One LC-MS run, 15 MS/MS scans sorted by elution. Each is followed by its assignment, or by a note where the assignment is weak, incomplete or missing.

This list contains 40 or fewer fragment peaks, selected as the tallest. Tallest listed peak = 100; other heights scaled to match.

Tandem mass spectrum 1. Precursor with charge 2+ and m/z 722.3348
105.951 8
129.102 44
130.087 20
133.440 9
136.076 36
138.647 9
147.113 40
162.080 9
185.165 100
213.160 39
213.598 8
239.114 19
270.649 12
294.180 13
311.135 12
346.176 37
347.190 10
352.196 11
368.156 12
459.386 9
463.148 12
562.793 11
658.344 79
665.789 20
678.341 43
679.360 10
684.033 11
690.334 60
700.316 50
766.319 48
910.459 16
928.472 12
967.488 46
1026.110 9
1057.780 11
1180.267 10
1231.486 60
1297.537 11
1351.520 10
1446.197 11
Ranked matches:
  LVEEGTDPAYAEK and a sodium ion in place of a proton (+21.982 Da), position not fixed by the fragments 40%
Measured neutral mass: 1442.655 Da
Fragment annotation:
105.951 8 ?
129.102 44 y1-H2O
130.087 20 y1-NH3
133.440 9 ?
136.076 36 immonium Y
138.647 9 ?
147.113 40 y1
162.080 9 ?
185.165 100 a2
213.160 39 b2
213.598 8 ?
239.114 19 ?
270.649 12 ?
294.180 13 ?
311.135 12 ?
346.176 37 b3-H2O
347.190 10 y3
352.196 11 ?
368.156 12 ?
459.386 9 ?
463.148 12 ?
562.793 11 ?
658.344 79 ?
665.789 20 y12 2+
678.341 43 y6
679.360 10 ?
684.033 11 ?
690.334 60 ?
700.316 50 ?
766.319 48 b7
910.459 16 ?
928.472 12 ?
967.488 46 ?
1026.110 9 ?
1057.780 11 ?
1180.267 10 ?
1231.486 60 y11
1297.537 11 b12
1351.520 10 ?
1446.197 11 ?

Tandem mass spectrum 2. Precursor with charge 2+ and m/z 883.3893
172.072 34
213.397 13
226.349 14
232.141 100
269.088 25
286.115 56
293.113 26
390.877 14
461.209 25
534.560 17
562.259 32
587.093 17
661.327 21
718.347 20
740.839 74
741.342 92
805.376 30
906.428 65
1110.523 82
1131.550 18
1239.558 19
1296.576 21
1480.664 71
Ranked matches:
  NGNPSGEGFTSGVTNN[Deamidated]GR 98%
Measured neutral mass: 1764.764 Da; Stretches of unproven order: N1-G2, P4-S5, G8-F9, N15-N16, G17-R18
Fragment annotation:
172.072 34 b2
213.397 13 ?
226.349 14 ?
232.141 100 y2
269.088 25 b3-NH3
286.115 56 b3
293.113 26 ?
390.877 14 ?
461.209 25 y4
534.560 17 ?
562.259 32 y5
587.093 17 ?
661.327 21 y6
718.347 20 y7
740.839 74 y15 2+
741.342 92 y15 2+ isotope
805.376 30 y8
906.428 65 y9
1110.523 82 y11
1131.550 18 ?
1239.558 19 y12
1296.576 21 y13
1480.664 71 y15

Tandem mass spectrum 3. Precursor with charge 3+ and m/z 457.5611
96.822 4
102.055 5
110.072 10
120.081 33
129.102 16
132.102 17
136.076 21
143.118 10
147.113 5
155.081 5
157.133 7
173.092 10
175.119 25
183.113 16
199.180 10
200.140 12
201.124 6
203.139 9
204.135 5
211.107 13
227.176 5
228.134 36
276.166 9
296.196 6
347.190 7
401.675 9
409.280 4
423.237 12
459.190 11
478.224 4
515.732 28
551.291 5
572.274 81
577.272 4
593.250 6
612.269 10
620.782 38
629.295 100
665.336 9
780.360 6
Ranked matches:
  INLLDDNQFTR and a sodium ion in place of a proton (+21.982 Da), position not fixed by the fragments 90%
Measured neutral mass: 1369.661 Da
Fragment annotation:
96.822 4 ?
102.055 5 ?
110.072 10 ?
120.081 33 immonium F
129.102 16 ?
132.102 17 ?
136.076 21 ?
143.118 10 ?
147.113 5 ?
155.081 5 ?
157.133 7 ?
173.092 10 ?
175.119 25 y1
183.113 16 ?
199.180 10 internal-LL-CO
200.140 12 a2
201.124 6 ?
203.139 9 ?
204.135 5 ?
211.107 13 b2-NH3
227.176 5 internal-LL
228.134 36 b2
276.166 9 y2
296.196 6 ?
347.190 7 ?
401.675 9 y6 2+
409.280 4 ?
423.237 12 y3
459.190 11 y7 2+
478.224 4 ?
515.732 28 y8 2+
551.291 5 y4
572.274 81 y9 2+
577.272 4 ?
593.250 6 ?
612.269 10 ?
620.782 38 y10-NH3 2+
629.295 100 y10 2+
665.336 9 y5
780.360 6 ?

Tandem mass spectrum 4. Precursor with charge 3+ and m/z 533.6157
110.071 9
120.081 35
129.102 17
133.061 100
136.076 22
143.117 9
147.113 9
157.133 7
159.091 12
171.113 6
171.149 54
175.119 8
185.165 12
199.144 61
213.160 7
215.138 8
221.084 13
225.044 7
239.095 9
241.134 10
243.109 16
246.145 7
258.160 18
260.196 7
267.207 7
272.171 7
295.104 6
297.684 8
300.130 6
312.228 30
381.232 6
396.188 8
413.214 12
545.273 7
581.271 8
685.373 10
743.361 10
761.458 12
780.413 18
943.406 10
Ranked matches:
  VVIVGC[Carbamidomethyl]GAQGLNQGLN 90%
Measured neutral mass: 1597.825 Da; Stretches of unproven order: V4-G7, A8-L11, N12-G14
Fragment annotation:
110.071 9 ?
120.081 35 ?
129.102 17 ?
133.061 100 y1
136.076 22 ?
143.117 9 internal-GL-CO
147.113 9 ?
157.133 7 ?
159.091 12 ?
171.113 6 internal-GL
171.149 54 a2
175.119 8 ?
185.165 12 internal-VI-CO
199.144 61 b2
213.160 7 internal-VI
215.138 8 ?
221.084 13 ?
225.044 7 ?
239.095 9 ?
241.134 10 ?
243.109 16 internal-NQ
246.145 7 y2
258.160 18 ?
260.196 7 ?
267.207 7 ?
272.171 7 ?
295.104 6 ?
297.684 8 ?
300.130 6 internal-NQG
312.228 30 b3
381.232 6 ?
396.188 8 ?
413.214 12 y4-H2O
545.273 7 y5
581.271 8 ?
685.373 10 b7
743.361 10 ?
761.458 12 ?
780.413 18 ?
943.406 10 ?

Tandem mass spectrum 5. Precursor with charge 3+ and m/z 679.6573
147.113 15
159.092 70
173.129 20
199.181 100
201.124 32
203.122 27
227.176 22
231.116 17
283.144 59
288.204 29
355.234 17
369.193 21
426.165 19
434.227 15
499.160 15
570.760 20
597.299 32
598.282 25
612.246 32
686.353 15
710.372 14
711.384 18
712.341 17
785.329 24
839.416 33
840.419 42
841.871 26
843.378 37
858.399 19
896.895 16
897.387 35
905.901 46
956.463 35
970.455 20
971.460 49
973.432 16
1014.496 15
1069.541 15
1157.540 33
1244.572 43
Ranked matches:
  LIQLMNETVDGDYQTFK + a sodium ion in place of a proton (+21.982 Da) (site open) 40%
Measured neutral mass: 2035.950 Da
Fragment annotation:
147.113 15 y1
159.092 70 ?
173.129 20 ?
199.181 100 a2
201.124 32 ?
203.122 27 ?
227.176 22 b2
231.116 17 ?
283.144 59 ?
288.204 29 ?
355.234 17 b3
369.193 21 ?
426.165 19 ?
434.227 15 ?
499.160 15 ?
570.760 20 ?
597.299 32 ?
598.282 25 ?
612.246 32 ?
686.353 15 y5
710.372 14 ?
711.384 18 ?
712.341 17 ?
785.329 24 y13 2+
839.416 33 ?
840.419 42 ?
841.871 26 y14 2+
843.378 37 ?
858.399 19 y7
896.895 16 y15-H2O 2+
897.387 35 y15-NH3 2+
905.901 46 y15 2+
956.463 35 ?
970.455 20 ?
971.460 49 ?
973.432 16 y8
1014.496 15 ?
1069.541 15 ?
1157.540 33 ?
1244.572 43 ?

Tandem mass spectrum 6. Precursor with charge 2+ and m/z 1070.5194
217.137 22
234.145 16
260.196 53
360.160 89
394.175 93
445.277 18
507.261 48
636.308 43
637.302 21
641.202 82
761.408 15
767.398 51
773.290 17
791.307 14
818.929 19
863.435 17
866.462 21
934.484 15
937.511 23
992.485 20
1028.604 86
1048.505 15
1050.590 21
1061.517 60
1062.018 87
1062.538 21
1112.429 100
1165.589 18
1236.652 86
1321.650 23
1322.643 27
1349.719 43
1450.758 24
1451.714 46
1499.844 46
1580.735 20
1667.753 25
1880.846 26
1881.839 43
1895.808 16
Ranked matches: no confident match
Measured neutral mass: 2139.024 Da

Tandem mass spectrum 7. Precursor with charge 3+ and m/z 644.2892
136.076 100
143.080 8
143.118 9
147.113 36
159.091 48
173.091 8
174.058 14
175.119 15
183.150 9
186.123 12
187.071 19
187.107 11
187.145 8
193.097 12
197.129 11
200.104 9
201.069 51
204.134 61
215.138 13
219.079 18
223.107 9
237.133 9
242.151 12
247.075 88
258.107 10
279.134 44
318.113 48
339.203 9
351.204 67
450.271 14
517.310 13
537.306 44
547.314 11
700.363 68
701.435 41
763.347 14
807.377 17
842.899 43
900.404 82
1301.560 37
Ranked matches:
  MDAAQLTEEGYYSVFGK, carrying a sodium ion in place of a proton (+21.982 Da) at an undetermined site 90%
Measured neutral mass: 1929.846 Da
Fragment annotation:
136.076 100 immonium Y
143.080 8 internal-AA
143.118 9 ?
147.113 36 y1
159.091 48 ?
173.091 8 ?
174.058 14 ?
175.119 15 ?
183.150 9 ?
186.123 12 y2-H2O
187.071 19 internal-DA
187.107 11 y2-NH3
187.145 8 internal-LT-CO
193.097 12 ?
197.129 11 internal-LT-H2O
200.104 9 internal-AQ
201.069 51 ?
204.134 61 y2
215.138 13 internal-LT
219.079 18 a2
223.107 9 ?
237.133 9 ?
242.151 12 internal-QL
247.075 88 b2
258.107 10 internal-DAA
279.134 44 ?
318.113 48 b3
339.203 9 ?
351.204 67 y3
450.271 14 y4
517.310 13 ?
537.306 44 y5
547.314 11 ?
700.363 68 y6
701.435 41 ?
763.347 14 y13-NH3 2+
807.377 17 y14 2+
842.899 43 y15 2+
900.404 82 y16 2+
1301.560 37 y11

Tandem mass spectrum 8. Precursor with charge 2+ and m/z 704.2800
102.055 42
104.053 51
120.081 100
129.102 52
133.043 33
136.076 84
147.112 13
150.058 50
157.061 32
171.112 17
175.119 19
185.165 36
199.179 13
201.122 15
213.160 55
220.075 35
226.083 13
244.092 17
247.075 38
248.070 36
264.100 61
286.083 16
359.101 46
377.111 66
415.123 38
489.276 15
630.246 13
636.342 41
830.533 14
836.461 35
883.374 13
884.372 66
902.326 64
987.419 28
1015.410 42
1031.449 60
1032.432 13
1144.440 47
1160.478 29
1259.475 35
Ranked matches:
  C[Carbamidomethyl]SEFGDAIIENM with a sodium ion in place of a proton (+21.982 Da); the site is not settled 90%
Measured neutral mass: 1406.545 Da
Fragment annotation:
102.055 42 immonium E
104.053 51 immonium M
120.081 100 immonium F
129.102 52 ?
133.043 33 a1
136.076 84 ?
147.112 13 ?
150.058 50 y1
157.061 32 ?
171.112 17 ?
175.119 19 ?
185.165 36 ?
199.179 13 ?
201.122 15 ?
213.160 55 ?
220.075 35 a2
226.083 13 internal-EN-H2O
244.092 17 internal-EN
247.075 38 y2-NH3
248.070 36 b2
264.100 61 y2
286.083 16 ?
359.101 46 b3-H2O
377.111 66 b3
415.123 38 ?
489.276 15 ?
630.246 13 ?
636.342 41 ?
830.533 14 ?
836.461 35 ?
883.374 13 ?
884.372 66 y8
902.326 64 b8
987.419 28 a9
1015.410 42 b9
1031.449 60 y9
1032.432 13 ?
1144.440 47 b10
1160.478 29 y10
1259.475 35 ?

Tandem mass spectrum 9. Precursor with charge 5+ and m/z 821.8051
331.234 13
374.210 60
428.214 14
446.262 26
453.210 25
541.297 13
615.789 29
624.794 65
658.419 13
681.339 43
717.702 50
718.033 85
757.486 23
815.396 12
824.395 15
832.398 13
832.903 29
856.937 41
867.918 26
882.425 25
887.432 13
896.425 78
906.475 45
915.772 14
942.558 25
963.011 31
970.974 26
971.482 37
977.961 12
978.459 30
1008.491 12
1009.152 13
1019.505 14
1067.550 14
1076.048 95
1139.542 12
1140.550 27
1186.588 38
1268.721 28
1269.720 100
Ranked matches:
  ISEETHHALTELSTNAGYPITETLSGSGDLGQVLVDAIK with a calcium ion in place of two protons (+37.947 Da); the site is not settled 40%
Measured neutral mass: 4103.989 Da
Fragment annotation:
331.234 13 y3
374.210 60 internal-YPI
428.214 14 ?
446.262 26 y4
453.210 25 b8 2+
541.297 13 ?
615.789 29 b11-H2O 2+
624.794 65 b11 2+
658.419 13 y6
681.339 43 b12 2+
717.702 50 ?
718.033 85 ?
757.486 23 y7
815.396 12 ?
824.395 15 ?
832.398 13 b15 2+
832.903 29 ?
856.937 41 ?
867.918 26 b16 2+
882.425 25 ?
887.432 13 b17-H2O 2+
896.425 78 b17 2+
906.475 45 ?
915.772 14 ?
942.558 25 y9
963.011 31 ?
970.974 26 y19 2+
971.482 37 y19 2+ isotope
977.961 12 b18 2+
978.459 30 ?
1008.491 12 ?
1009.152 13 ?
1019.505 14 ?
1067.550 14 ?
1076.048 95 y21 2+
1139.542 12 ?
1140.550 27 ?
1186.588 38 ?
1268.721 28 ?
1269.720 100 ?

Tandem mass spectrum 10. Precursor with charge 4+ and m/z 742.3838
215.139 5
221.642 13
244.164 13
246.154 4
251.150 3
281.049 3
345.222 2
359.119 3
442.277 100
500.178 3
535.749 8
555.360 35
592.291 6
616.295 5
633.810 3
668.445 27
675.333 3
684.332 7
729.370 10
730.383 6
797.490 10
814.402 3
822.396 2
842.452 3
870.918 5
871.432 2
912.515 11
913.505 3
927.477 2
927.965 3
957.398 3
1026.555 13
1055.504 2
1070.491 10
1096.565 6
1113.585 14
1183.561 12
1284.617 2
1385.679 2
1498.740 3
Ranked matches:
  AGN[Deamidated]DANRQELLTTLQNLSNDELLPVAR 85%
  AGNDAN[Deamidated]RQELLTTLQNLSNDELLPVAR 5%
These differ only in where the modification sits.
Measured neutral mass: 2965.506 Da; Stretches of unproven order: A1-D4, A5-E9, Q15-N16, A26-R27
Fragment annotation, taking the likeliest candidate:
215.139 5 internal-LT
221.642 13 y4 2+
244.164 13 ?
246.154 4 y2
251.150 3 ?
281.049 3 ?
345.222 2 y3
359.119 3 b4
442.277 100 y4
500.178 3 ?
535.749 8 b10 2+
555.360 35 y5
592.291 6 b11 2+
616.295 5 ?
633.810 3 b12-H2O 2+
668.445 27 y6
675.333 3 ?
684.332 7 b13-H2O 2+
729.370 10 ?
730.383 6 ?
797.490 10 y7
814.402 3 ?
822.396 2 ?
842.452 3 ?
870.918 5 b16 2+
871.432 2 ?
912.515 11 y8
913.505 3 ?
927.477 2 b17 2+
927.965 3 ?
957.398 3 b9
1026.555 13 y9
1055.504 2 ?
1070.491 10 b10
1096.565 6 y10-NH3
1113.585 14 y10
1183.561 12 b11
1284.617 2 b12
1385.679 2 b13
1498.740 3 b14

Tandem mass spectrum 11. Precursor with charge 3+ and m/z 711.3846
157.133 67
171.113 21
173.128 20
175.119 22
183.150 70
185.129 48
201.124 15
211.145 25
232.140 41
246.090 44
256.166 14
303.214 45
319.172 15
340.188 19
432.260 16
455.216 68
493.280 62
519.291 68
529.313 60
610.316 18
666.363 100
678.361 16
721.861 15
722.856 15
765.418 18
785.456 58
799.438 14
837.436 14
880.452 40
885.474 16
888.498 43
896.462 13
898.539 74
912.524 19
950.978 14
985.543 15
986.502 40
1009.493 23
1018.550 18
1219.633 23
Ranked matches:
  VTLLSNLN[Deamidated]GYAPPIAVEFGR 50%
  VTLLSN[Deamidated]LNGYAPPIAVEFGR 15%
Measured neutral mass: 2131.132 Da
Fragment annotation, taking the likeliest candidate:
157.133 67 ?
171.113 21 ?
173.128 20 a2
175.119 22 y1
183.150 70 ?
185.129 48 ?
201.124 15 b2
211.145 25 ?
232.140 41 y2
246.090 44 ?
256.166 14 ?
303.214 45 ?
319.172 15 ?
340.188 19 ?
432.260 16 ?
455.216 68 ?
493.280 62 y9 2+
519.291 68 ?
529.313 60 ?
610.316 18 y11 2+
666.363 100 ?
678.361 16 y6
721.861 15 ?
722.856 15 ?
765.418 18 ?
785.456 58 ?
799.438 14 ?
837.436 14 ?
880.452 40 ?
885.474 16 ?
888.498 43 y8
896.462 13 b9-NH3
898.539 74 ?
912.524 19 ?
950.978 14 ?
985.543 15 y9
986.502 40 ?
1009.493 23 ?
1018.550 18 ?
1219.633 23 y11

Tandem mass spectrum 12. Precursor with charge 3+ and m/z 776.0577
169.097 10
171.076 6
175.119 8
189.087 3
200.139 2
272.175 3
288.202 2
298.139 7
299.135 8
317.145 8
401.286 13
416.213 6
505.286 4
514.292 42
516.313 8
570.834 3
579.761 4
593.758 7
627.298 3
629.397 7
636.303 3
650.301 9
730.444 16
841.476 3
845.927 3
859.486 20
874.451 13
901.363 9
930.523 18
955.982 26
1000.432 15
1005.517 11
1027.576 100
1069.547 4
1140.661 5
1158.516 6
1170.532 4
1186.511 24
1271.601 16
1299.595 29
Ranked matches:
  STQVYGQDVWLPAETLDLIR and a sodium ion in place of a proton (+21.982 Da), position not fixed by the fragments 90%
Measured neutral mass: 2325.151 Da
Fragment annotation:
169.097 10 internal-PA
171.076 6 b2-H2O
175.119 8 y1
189.087 3 b2
200.139 2 ?
272.175 3 ?
288.202 2 y2
298.139 7 internal-PAE
299.135 8 b3-H2O
317.145 8 b3
401.286 13 y3
416.213 6 b4
505.286 4 y9-H2O 2+
514.292 42 y9 2+
516.313 8 y4
570.834 3 y10 2+
579.761 4 ?
593.758 7 ?
627.298 3 internal-PAETLD
629.397 7 y5
636.303 3 b6
650.301 9 ?
730.444 16 y6
841.476 3 y7-H2O
845.927 3 ?
859.486 20 y7
874.451 13 y15 2+
901.363 9 b8
930.523 18 y8
955.982 26 y16 2+
1000.432 15 b9
1005.517 11 y17 2+
1027.576 100 y9
1069.547 4 y18 2+
1140.661 5 y10
1158.516 6 a10
1170.532 4 ?
1186.511 24 b10
1271.601 16 a11
1299.595 29 b11

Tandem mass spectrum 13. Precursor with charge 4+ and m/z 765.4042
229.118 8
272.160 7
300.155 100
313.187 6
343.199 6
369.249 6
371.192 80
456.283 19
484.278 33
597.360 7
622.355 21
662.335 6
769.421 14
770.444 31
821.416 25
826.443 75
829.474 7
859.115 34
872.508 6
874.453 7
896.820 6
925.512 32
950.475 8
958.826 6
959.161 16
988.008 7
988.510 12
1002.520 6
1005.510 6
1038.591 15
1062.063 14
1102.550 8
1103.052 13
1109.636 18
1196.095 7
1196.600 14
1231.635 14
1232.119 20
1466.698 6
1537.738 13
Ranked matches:
  ALDAIIASVTESLKEGDDVALVGFGTFAVK, carrying a sodium ion in place of a proton (+21.982 Da) at an undetermined site 40%
Measured neutral mass: 3057.588 Da
Fragment annotation:
229.118 8 internal-LD
272.160 7 a3
300.155 100 b3
313.187 6 ?
343.199 6 a4
369.249 6 internal-AIIA
371.192 80 b4
456.283 19 a5
484.278 33 b5
597.360 7 b6
622.355 21 y6
662.335 6 ?
769.421 14 y7
770.444 31 ?
821.416 25 y24 3+
826.443 75 y8
829.474 7 ?
859.115 34 y25 3+
872.508 6 ?
874.453 7 ?
896.820 6 ?
925.512 32 y9
950.475 8 ?
958.826 6 y28 3+
959.161 16 y28 3+ isotope
988.008 7 y19 2+
988.510 12 y19 2+ isotope
1002.520 6 ?
1005.510 6 ?
1038.591 15 y10
1062.063 14 ?
1102.550 8 ?
1103.052 13 y21 2+
1109.636 18 y11
1196.095 7 y23 2+
1196.600 14 y23 2+ isotope
1231.635 14 y24 2+
1232.119 20 ?
1466.698 6 ?
1537.738 13 ?

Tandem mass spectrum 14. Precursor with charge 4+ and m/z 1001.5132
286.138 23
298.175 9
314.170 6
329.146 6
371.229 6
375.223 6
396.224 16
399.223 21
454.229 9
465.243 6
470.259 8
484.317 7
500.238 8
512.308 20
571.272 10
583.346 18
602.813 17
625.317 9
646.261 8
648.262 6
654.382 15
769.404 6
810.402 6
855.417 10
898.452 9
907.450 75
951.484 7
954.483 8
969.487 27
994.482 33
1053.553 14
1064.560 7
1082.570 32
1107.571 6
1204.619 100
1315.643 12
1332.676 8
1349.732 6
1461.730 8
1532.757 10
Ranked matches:
  GDLLLAADEALPAVQSASVDVVWM[Oxidation]AEQPLSPGQSYDIK selected as M+3 85%
Measured neutral mass: 4002.024 Da (M+3 peak); Stretches of unproven order: G1-L3, P12-V14, Q15-M24, G32-Q33, S34-Y35, D36-K38
Fragment annotation:
286.138 23 b3
298.175 9 internal-PLS
314.170 6 internal-EAL
329.146 6 internal-AEQ
371.229 6 a4
375.223 6 y3
396.224 16 internal-PAVQ
399.223 21 b4
454.229 9 y8 2+
465.243 6 ?
470.259 8 ?
484.317 7 ?
500.238 8 ?
512.308 20 b5
571.272 10 ?
583.346 18 b6
602.813 17 y11 2+
625.317 9 y5
646.261 8 ?
648.262 6 internal-PGQSYD
654.382 15 b7
769.404 6 b8
810.402 6 y7
855.417 10 ?
898.452 9 b9
907.450 75 y8
951.484 7 b10-H2O
954.483 8 ?
969.487 27 b10
994.482 33 y9
1053.553 14 ?
1064.560 7 b11-H2O
1082.570 32 b11
1107.571 6 y10
1204.619 100 y11
1315.643 12 y12-NH3
1332.676 8 y12
1349.732 6 b14
1461.730 8 y13
1532.757 10 y14

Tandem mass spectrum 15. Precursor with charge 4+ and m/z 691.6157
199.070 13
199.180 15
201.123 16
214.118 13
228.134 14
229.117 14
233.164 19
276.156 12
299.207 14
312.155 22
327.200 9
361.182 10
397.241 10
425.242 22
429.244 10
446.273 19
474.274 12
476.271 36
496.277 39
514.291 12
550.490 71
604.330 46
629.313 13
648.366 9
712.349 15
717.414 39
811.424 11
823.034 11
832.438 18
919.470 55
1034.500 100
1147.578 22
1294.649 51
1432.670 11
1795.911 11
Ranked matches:
  ESILADTVEALIGGVFLDSDIQTVEK selected as M+1 90%
Measured neutral mass: 2762.434 Da (M+1 peak); Stretches of unproven order: E1-A5, T7-V15, T23-V24, E25-K26
Fragment annotation:
199.070 13 b2-H2O
199.180 15 ?
201.123 16 internal-SI
214.118 13 internal-GGV
228.134 14 internal-IGG
229.117 14 internal-VE
233.164 19 ?
276.156 12 y2
299.207 14 ?
312.155 22 b3-H2O
327.200 9 internal-IGGV
361.182 10 ?
397.241 10 ?
425.242 22 b4-H2O
429.244 10 ?
446.273 19 ?
474.274 12 ?
476.271 36 y4
496.277 39 b5-H2O
514.291 12 b5
550.490 71 ?
604.330 46 y5
629.313 13 b6
648.366 9 ?
712.349 15 b7-H2O
717.414 39 y6
811.424 11 b8-H2O
823.034 11 ?
832.438 18 y7
919.470 55 y8
1034.500 100 y9
1147.578 22 y10
1294.649 51 y11
1432.670 11 ?
1795.911 11 ?

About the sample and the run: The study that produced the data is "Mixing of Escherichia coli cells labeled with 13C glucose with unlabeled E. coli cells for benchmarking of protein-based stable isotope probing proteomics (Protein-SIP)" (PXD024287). Sample source (organism): Escherichia coli. Recorded for this sample: strain: K-12; material: cell pellet; medium: M9 minimal medium with glucose. Digestion enzyme: trypsin. Run on Q Exactive Plus, fragmented with HCD.